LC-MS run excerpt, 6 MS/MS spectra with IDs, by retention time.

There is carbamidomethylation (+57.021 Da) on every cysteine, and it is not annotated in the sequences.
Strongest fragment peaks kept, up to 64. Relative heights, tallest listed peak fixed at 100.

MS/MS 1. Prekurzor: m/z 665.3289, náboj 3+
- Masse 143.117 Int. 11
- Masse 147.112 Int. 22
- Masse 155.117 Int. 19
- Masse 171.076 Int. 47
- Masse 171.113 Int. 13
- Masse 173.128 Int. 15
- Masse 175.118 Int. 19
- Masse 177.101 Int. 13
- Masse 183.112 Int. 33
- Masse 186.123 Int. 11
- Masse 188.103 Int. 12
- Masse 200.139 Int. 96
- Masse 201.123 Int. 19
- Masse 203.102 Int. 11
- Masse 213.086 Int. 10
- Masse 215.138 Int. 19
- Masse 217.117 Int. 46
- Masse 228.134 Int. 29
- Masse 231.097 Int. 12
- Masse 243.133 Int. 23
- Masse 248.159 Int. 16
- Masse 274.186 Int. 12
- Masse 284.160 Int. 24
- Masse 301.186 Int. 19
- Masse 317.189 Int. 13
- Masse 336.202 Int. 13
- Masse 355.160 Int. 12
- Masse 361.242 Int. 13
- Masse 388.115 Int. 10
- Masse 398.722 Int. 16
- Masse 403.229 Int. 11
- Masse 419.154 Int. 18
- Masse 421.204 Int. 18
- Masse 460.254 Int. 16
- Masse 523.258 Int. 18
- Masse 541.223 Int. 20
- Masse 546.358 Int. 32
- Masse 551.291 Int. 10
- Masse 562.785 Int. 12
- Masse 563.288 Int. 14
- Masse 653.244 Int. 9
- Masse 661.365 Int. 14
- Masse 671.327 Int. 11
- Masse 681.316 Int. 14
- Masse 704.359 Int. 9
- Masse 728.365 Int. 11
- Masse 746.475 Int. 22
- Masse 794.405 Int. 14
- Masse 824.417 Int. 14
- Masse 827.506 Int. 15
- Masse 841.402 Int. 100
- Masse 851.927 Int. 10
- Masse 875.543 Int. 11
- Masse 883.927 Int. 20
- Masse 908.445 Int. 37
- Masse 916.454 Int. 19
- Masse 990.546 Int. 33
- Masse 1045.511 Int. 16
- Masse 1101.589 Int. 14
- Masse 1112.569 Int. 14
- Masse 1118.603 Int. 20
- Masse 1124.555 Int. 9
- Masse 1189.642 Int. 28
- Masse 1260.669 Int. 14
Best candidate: NLTEEM[Oxidation]AAQDESIGKLTK
Chance of being right: 0.99
Cleavages seen: 11 of 17; Precursor neutral mass: 1992.965 Da
Assigned peaks: 200.139 is a2 | 990.546 is y9 | 546.358 is y5 | 228.134 is b2 | 1189.642 is y11 | 147.112 is y1 | 746.475 is y7 | 1118.603 is y10 | 883.927 is y16²⁺ | 301.186 is a3 | 248.159 is y2 | 1260.669 is y12 | 1101.589 is y10-NH3 | 361.242 is y3 | 851.927 is y16-CH4SO²⁺ | 551.291 is y10-NH3²⁺ | 704.359 is y13²⁺

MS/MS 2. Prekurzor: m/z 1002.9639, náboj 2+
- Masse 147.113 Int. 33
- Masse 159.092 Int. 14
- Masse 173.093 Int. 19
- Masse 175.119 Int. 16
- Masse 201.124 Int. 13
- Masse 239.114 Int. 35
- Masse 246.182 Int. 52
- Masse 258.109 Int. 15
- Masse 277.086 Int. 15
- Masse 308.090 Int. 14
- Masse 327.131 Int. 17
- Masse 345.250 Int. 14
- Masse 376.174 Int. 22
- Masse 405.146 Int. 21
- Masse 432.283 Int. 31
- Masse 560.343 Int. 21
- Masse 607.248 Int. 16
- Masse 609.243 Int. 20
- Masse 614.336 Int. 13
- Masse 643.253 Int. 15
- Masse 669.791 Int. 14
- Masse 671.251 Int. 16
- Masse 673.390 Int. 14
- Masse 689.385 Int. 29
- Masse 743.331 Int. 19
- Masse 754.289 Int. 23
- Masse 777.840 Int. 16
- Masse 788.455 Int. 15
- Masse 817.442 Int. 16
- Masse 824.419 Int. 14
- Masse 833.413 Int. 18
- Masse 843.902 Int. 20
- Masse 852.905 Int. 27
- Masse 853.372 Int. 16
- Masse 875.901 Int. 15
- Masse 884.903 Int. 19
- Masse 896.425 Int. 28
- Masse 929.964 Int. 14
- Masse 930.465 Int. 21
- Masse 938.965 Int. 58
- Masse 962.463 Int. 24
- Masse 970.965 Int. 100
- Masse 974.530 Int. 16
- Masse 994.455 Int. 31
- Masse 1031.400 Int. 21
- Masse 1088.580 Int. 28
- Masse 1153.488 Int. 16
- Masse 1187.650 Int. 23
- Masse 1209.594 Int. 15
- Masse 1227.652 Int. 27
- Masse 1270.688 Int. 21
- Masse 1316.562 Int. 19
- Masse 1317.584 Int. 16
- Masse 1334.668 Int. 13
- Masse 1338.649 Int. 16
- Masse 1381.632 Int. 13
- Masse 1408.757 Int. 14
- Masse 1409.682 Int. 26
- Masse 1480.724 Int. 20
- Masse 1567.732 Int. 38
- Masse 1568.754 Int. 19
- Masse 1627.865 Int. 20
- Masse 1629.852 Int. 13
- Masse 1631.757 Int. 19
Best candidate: M[Oxidation]EQEHM[Oxidation]VNWVEQSVVK
Chance of being right: 0.99
Cleavages seen: 13 of 15; Precursor neutral mass: 2003.913 Da
Assigned peaks: 970.965 is parent-CH4SO²⁺ | 246.182 is y2 | 147.113 is y1 | 432.283 is y4 | 994.455 is parent-NH3²⁺ | 689.385 is y6 | 1088.580 is y9 | 1187.650 is y10 | 754.289 is b6-CH4SO | 1270.688 is y11-CH4SO | 405.146 is b3 | 1031.400 is b8 | 560.343 is y5 | 609.243 is b9²⁺ | 1316.562 is b10 | 671.251 is b5 | 607.248 is b5-CH4SO | 974.530 is y8 | 643.253 is a5 | 277.086 is b2 | 788.455 is y7 | 159.092 is imm(W) | 345.250 is y3 | 1334.668 is y11

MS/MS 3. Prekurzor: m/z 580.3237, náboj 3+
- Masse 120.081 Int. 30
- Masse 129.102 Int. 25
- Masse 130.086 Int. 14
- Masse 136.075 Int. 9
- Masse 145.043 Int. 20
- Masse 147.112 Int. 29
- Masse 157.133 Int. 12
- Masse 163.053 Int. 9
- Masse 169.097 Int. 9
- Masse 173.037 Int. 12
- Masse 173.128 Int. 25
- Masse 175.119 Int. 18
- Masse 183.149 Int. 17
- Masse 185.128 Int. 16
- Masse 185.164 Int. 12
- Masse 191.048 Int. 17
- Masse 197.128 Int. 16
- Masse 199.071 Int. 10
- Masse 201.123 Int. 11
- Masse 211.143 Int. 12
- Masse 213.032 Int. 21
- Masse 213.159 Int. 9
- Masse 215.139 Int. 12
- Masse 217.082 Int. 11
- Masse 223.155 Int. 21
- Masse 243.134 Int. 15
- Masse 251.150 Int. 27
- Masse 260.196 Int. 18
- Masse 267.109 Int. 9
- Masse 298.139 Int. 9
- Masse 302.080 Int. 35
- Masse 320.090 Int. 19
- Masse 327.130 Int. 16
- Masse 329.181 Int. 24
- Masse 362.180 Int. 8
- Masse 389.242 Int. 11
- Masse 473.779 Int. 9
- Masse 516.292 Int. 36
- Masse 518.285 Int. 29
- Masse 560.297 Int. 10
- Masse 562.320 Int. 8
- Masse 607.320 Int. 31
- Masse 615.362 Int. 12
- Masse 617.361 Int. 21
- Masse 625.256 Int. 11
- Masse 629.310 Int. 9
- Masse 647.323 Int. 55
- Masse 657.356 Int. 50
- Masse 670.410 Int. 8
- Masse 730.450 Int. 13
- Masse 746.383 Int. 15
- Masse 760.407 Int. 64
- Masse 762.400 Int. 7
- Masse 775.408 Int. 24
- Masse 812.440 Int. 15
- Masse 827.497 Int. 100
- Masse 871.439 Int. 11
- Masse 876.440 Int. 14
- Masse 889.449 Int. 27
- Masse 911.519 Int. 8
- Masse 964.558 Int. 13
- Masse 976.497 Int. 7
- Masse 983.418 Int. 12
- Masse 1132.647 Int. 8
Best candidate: HLEINPAHPIVETLR
Chance of being right: 0.99
Cleavages seen: 7 of 14; Precursor neutral mass: 1737.949 Da
Assigned peaks: 827.497 is y7 | 516.292 is int(PAHPI) | 607.320 is b5 | 251.150 is b2 | 775.408 is b7 | 617.361 is y5 | 223.155 is a2 | 175.119 is y1 | 730.450 is y6 | 964.558 is y8 | 615.362 is int(PAHPIV) | 473.779 is y8-H2O²⁺ | 1132.647 is y10 | 362.180 is b3-H2O

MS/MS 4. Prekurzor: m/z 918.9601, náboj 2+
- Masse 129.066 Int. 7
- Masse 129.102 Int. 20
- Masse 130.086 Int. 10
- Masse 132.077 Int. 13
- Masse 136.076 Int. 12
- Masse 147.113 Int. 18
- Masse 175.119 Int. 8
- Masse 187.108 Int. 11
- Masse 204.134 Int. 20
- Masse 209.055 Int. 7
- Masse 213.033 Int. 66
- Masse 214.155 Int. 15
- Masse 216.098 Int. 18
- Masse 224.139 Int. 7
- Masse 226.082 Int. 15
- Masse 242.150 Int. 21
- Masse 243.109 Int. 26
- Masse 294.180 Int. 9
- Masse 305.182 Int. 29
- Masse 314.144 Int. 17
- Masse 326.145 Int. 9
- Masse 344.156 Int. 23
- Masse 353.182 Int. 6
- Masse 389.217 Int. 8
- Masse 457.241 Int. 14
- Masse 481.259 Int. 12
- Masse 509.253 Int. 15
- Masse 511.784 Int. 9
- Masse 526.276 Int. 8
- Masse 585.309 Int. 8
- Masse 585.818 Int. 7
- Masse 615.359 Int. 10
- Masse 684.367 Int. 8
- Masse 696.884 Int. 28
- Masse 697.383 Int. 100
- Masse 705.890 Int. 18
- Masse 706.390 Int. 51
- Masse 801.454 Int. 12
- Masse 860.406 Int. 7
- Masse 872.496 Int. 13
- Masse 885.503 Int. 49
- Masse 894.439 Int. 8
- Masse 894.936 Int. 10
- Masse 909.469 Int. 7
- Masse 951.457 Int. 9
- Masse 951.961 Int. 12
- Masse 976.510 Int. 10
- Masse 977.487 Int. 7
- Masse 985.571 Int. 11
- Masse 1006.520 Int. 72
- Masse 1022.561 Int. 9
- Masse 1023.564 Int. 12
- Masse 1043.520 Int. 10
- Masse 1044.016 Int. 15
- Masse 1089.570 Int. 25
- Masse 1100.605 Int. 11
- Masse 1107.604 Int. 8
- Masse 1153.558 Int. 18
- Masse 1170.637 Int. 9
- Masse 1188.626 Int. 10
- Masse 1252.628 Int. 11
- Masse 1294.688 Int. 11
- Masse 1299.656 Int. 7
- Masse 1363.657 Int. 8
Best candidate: NTQIQVM[Oxidation]PGGGETTLFK
Chance of being right: 0.99
Cleavages seen: 9 of 16; Precursor neutral mass: 1835.906 Da
Assigned peaks: 1006.520 is y10 | 344.156 is b3 | 129.102 is y1-H2O | 1153.558 is y11 | 147.113 is y1 | 216.098 is b2 | 457.241 is b4 | 1252.628 is y12 | 1188.626 is y12-CH4SO | 130.086 is y1-NH3 | 326.145 is b3-H2O | 294.180 is y2 | 1363.657 is y13-NH3 | 684.367 is b6 | 909.469 is y9

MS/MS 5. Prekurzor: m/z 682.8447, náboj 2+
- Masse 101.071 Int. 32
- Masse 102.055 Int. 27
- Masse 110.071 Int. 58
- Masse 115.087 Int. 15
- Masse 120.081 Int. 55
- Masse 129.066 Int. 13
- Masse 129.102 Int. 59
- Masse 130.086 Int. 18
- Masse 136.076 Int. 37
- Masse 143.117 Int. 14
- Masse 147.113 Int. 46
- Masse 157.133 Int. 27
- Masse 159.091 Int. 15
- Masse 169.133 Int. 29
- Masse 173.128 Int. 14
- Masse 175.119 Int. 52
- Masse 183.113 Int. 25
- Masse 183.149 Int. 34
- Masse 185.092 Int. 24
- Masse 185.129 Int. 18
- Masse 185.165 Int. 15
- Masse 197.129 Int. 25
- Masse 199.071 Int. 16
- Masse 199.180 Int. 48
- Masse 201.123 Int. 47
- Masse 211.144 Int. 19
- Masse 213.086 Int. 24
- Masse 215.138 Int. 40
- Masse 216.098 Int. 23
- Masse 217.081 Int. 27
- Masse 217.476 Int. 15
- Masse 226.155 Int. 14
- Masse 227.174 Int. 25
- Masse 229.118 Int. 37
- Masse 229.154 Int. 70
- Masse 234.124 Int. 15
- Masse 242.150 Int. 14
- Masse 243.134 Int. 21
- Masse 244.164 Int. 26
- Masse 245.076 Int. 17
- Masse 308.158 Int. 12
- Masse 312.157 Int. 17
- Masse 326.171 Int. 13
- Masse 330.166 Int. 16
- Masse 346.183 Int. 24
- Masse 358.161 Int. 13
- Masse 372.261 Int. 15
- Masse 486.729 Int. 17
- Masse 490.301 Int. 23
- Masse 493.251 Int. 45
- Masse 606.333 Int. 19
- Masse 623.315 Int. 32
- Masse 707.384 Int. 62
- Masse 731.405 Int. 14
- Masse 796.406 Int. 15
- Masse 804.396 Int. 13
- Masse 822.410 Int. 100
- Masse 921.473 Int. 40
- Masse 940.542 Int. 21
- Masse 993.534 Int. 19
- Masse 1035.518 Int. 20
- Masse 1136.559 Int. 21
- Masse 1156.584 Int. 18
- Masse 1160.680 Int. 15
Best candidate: IDTNVDTLFGNR
Chance of being right: 0.99
Cleavages seen: 9 of 11; Precursor neutral mass: 1363.675 Da
Assigned peaks: 822.410 is y7 | 707.384 is y6 | 120.081 is imm(F) | 175.119 is y1 | 201.123 is a2 | 493.251 is y4 | 921.473 is y8 | 229.118 is b2 | 346.183 is y3 | 1136.559 is y10 | 1035.518 is y9 | 606.333 is y5 | 312.157 is b3-H2O | 330.166 is b3 | 804.396 is y7-H2O

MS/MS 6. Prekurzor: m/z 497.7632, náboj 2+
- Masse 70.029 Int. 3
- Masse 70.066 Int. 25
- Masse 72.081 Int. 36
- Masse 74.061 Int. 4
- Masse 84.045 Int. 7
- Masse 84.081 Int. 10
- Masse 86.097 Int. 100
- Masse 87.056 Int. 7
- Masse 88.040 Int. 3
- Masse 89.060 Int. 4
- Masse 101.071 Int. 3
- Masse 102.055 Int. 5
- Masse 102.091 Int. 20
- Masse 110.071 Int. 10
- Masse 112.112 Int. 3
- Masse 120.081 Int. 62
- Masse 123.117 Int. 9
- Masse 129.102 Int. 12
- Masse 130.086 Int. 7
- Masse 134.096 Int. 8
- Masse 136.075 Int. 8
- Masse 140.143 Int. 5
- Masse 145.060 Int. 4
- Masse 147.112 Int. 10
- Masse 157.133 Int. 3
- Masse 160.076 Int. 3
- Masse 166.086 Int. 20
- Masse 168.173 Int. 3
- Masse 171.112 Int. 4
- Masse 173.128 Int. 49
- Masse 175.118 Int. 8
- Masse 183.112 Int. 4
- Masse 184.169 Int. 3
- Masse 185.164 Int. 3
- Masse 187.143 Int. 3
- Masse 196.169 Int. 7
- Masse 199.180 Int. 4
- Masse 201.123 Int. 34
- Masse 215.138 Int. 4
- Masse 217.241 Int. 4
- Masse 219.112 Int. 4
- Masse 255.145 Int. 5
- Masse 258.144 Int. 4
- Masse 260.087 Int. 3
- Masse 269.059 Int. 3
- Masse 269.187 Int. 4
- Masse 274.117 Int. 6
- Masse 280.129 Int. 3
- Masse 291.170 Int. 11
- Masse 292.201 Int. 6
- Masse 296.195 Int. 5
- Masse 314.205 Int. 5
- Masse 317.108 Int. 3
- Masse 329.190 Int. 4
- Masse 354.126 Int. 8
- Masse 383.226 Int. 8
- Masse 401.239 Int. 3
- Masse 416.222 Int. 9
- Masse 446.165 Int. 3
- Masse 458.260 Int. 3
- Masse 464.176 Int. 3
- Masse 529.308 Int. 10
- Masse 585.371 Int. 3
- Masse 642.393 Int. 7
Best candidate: SLLSLGSGNF
Chance of being right: 0.99
Cleavages seen: 5 of 9; Precursor neutral mass: 993.512 Da
Assigned peaks: 86.097 is imm(L/I) | 120.081 is imm(F) | 173.128 is a2 | 201.123 is b2 | 166.086 is y1 | 383.226 is b4-H2O | 87.056 is imm(N) | 314.205 is b3 | 296.195 is b3-H2O | 145.060 is int(GS) | 258.144 is int(SLG) | 183.112 is b2-H2O | 171.112 is int(LG) | 280.129 is y2 | 401.239 is b4 | 464.176 is y5-NH3

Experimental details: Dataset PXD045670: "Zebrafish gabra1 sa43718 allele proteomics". The analysed material came from Danio rerio. Conditions of this sample: material: whole brain homogenate. The protease used was trypsin. The peptides were measured on Q Exactive.